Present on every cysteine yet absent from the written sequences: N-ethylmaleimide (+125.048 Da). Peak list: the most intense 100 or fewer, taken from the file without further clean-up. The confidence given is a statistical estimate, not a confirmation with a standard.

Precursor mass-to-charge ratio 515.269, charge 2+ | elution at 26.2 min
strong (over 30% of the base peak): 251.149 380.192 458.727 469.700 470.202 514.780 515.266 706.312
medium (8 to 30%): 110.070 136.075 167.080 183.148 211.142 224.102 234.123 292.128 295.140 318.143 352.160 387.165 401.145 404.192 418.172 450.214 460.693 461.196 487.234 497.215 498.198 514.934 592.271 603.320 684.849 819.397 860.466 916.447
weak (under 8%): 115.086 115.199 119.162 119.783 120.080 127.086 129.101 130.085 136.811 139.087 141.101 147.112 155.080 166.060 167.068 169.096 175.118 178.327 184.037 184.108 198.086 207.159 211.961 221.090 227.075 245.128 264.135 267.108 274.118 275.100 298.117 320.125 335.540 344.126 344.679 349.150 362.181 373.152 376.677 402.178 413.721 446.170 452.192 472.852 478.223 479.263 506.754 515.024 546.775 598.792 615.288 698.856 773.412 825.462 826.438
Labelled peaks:
  175.12 y1
  183.15 a2
  211.14 b2
  450.21 y8-NH3²⁺
  458.73 y8²⁺
  478.22 y4
  506.75 prec-NH3²⁺
  515.27 prec²⁺
  592.27 y5
  706.31 y6
  819.40 y7
  916.45 y8
Peptide call: LPLNNSSER, probability 0.98
PTMs: none
Calculated mass: 1028.5251 Da
Backbone bonds with an ion: 6 of 8
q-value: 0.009
Observed mass: 1028.523 Da
Order not shown by the fragments: S6-E8

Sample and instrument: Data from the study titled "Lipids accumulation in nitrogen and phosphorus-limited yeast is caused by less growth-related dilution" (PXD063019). The study covers Yarrowia lipolytica and Rhodotorula toruloides. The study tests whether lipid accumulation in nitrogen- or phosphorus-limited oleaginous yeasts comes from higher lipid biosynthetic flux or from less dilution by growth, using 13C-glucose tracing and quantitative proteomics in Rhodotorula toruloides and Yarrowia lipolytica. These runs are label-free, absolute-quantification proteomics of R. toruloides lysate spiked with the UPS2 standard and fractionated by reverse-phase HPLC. Sample conditions: strain: IFO0880; material: cells; method: label-free data-dependent acquisition, Orbitrap Fusion Lumos. The enzyme used for digestion was trypsin. Ion dissociation was performed by HCD.